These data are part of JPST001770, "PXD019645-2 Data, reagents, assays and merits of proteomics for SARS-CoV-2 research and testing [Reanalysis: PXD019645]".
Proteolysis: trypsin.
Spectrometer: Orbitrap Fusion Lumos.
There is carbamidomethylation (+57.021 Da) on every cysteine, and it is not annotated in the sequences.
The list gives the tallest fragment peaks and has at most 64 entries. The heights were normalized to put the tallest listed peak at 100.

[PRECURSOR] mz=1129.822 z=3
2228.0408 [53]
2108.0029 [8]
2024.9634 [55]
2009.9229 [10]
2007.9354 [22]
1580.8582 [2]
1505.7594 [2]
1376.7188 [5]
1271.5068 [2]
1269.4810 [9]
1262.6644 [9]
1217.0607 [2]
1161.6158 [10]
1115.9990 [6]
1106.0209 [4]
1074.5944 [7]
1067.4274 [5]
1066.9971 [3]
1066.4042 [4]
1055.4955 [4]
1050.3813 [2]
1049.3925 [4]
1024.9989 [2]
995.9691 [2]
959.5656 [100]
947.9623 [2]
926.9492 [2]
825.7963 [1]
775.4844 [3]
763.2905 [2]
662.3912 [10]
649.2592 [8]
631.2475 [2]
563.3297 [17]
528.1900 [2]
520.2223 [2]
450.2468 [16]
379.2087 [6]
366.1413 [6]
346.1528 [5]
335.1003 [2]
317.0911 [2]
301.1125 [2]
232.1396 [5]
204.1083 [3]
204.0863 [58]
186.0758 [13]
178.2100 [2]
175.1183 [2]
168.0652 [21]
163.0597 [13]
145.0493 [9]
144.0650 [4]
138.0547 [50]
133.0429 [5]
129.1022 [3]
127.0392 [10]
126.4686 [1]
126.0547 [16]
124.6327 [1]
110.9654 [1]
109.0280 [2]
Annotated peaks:
* 133.04 = C(cam) immonium
* 138.05 = HexNAc fragment oxonium
* 144.07 = HexNAc fragment oxonium
* 168.07 = HexNAc-2H2O oxonium
* 175.12 = y1
* 186.08 = HexNAc-H2O oxonium
* 204.09 = HexNAc oxonium
* 232.14 = y2
* 317.09 = b3-H2O
* 335.10 = b3
* 346.15 = internal-CGK
* 366.14 = HexHexNAc oxonium
* 379.21 = y3
* 450.25 = y4
* 520.22 = b5
* 528.19 = Hex2HexNAc oxonium
* 563.33 = y5
* 631.25 = b6-H2O
* 649.26 = b6
* 662.39 = y6
* 763.29 = b7
* 775.48 = y7
* 959.57 = y9
* 1049.39 = b10-NH3
* 1066.40 = b10
* 1074.59 = y10
* 1161.62 = y11
* 1262.66 = y12
* 1376.72 = y13
* 1505.76 = y14
* 2024.96 = Y0
* 2228.04 = Y1
Interpretation: SSCGKENTSDPSLVIAFGR with an N-glycan of about 1362 Da, composition not settled, 90%
Measured neutral mass: 3386.444 Da